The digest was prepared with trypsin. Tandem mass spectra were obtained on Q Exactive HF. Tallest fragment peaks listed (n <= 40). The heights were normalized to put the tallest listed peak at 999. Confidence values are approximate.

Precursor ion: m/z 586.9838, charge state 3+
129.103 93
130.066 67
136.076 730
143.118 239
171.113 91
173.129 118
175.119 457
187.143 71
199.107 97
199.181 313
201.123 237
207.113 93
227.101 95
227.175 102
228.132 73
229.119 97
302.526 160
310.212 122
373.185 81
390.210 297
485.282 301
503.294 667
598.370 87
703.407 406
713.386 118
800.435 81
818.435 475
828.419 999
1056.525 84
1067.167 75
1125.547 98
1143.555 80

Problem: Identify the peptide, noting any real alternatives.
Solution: RAGLSIDDLDSLLNTR
Confidence: 99%
Competing matches: none in contention

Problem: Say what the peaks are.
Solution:
y1 175.119
y3 390.210
y4 503.294
y6 703.407
y7 818.435
b5 485.282
b6 598.370
b7 713.386
b8 828.419
b10 1056.525
b11 1143.555
y3-NH3 373.185
y7-H2O 800.435
b11-H2O 1125.547
int. GL-CO 143.118
int. GL 171.113
int. LS-CO 173.129
int. LL-CO 199.181
int. LS 201.123
int. LL 227.175
int. LN 228.132
int. ID 229.119